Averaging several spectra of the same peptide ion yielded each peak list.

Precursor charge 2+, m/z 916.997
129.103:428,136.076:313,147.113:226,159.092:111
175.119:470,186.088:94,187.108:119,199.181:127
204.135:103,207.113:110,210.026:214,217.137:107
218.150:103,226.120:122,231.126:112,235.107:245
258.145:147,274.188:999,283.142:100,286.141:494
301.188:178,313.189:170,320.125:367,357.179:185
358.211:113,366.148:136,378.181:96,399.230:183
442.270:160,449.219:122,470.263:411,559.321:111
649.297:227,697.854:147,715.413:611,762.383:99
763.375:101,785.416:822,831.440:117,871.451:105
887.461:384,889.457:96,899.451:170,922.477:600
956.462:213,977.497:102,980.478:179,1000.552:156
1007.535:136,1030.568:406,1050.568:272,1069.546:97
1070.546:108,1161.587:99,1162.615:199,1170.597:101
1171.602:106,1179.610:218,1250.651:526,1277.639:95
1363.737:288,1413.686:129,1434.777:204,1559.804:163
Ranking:
#1 DGLLAIAEKHPEIGDVR (prob. 0.99)
Chemical formula: C80H133N23O26 | Explained intensity: 44% | Bond coverage: 11 of 16 | From protein: 4-aminobutyrate aminotransferase GabT (gabT, P22256) | Taxon: Escherichia coli
Peak assignments: 175.119 [y1]; 258.145 [a3]; 274.188 [y2]; 286.141 [b3]; 442.270 [a5]; 470.263 [b5]; 559.321 [y5]; 785.416 [y7]; 922.477 [y8]; 1030.568 [b10-H2O]; 1050.568 [y9]; 1179.610 [y10]; 1250.651 [y11]; 1363.737 [y12]; 1434.777 [y13]; 1559.804 [b15]

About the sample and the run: Sample origin: Escherichia coli. The spectra were recorded with HCD fragmentation.